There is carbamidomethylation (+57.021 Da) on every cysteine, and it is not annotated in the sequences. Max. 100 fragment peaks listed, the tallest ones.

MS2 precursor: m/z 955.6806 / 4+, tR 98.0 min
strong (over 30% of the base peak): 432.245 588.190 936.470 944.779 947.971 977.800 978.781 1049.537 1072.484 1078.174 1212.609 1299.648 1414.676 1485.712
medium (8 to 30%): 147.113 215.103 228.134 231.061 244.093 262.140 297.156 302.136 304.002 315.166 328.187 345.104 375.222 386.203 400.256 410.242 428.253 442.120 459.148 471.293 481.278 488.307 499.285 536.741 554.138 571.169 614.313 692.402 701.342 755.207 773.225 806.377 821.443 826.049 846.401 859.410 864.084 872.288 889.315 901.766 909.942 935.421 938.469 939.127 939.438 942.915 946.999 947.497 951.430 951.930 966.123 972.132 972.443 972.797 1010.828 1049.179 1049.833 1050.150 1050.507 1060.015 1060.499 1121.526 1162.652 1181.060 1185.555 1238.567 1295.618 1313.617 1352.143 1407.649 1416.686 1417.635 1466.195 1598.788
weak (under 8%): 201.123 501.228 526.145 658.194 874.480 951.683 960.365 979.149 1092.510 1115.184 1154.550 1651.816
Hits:
1) DDNNESDVVENLDEIYHTGTFVQIHEMQDLGDK	almost certain
Modified residues: none
Chemical formula: C161H243N43O63S
Theoretical neutral mass: 3818.6854 Da
Precursor mass error: +2.1 ppm
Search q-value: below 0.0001
Species: Bos taurus
Assignments:
147.113 → y1
231.061 → b2
262.140 → y2
302.136 → y3-17
328.187 → int. VVE
345.104 → b3
432.245 → y4
442.120 → b4-17
459.148 → b4
536.741 → y9^2+
571.169 → b5-17
588.190 → b5
658.194 → b6-17
773.225 → b7-17
806.377 → y7
826.049 → y21^3+
859.410 → y15^2+
872.288 → b8-17
889.315 → b8
901.766 → y23^3+
909.942 → y16^2+
935.421 → y8
944.779 → y24^3+
951.430 → precursor-17^4+
951.683 → precursor-17^4+ iso1
951.930 → precursor-17^4+ iso2
977.800 → y25^3+
1010.828 → y26^3+
1049.179 → y27^3+
1060.015 → y18^2+
1072.484 → y9
1078.174 → y28^3+
1181.060 → y20^2+
1185.555 → y10
1238.567 → y21^2+
1295.618 → y11-18
1313.617 → y11
1352.143 → y23^2+
1407.649 → y24-18^2+
1416.686 → y24^2+
1466.195 → y25^2+

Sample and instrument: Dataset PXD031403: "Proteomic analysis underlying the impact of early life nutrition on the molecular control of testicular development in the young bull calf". Organism(s): Bos taurus. Sample conditions: material: testes parenchyma. Digestion enzyme: trypsin. Recorded with HCD fragmentation (instrument: Q Exactive).